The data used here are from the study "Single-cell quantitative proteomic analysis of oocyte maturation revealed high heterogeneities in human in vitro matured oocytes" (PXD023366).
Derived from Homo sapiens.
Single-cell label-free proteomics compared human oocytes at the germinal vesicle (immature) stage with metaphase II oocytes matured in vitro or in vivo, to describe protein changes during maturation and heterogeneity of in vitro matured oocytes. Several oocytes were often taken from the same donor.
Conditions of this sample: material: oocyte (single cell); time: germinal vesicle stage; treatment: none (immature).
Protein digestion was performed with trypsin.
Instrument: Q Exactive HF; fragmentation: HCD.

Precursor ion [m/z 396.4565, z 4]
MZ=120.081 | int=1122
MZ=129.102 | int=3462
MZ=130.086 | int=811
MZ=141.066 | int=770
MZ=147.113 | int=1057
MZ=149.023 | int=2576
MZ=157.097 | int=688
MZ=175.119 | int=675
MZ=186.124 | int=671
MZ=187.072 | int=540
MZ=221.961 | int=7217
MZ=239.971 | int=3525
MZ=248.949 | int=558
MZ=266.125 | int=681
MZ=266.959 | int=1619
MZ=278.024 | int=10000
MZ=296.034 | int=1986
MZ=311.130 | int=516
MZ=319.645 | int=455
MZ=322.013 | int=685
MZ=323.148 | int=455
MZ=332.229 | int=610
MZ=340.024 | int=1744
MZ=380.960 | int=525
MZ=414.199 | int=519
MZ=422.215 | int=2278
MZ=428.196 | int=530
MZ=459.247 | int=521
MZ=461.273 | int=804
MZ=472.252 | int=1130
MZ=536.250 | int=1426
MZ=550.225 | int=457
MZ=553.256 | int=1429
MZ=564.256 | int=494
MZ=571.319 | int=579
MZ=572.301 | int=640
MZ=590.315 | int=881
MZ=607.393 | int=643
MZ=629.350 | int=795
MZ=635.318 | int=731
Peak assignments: y1 (175.119), y3 (459.247), y5 (629.350), b7^2 (428.196), imm. F (120.081)
ID: HLHDSQHVAVFHR
Estimated confidence: high
PTMs: none
Formula: C70H103N25O18
Precursor mass error: +3.5 ppm
Cleavages seen: 4 of 12
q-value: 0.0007
Taxon: Homo sapiens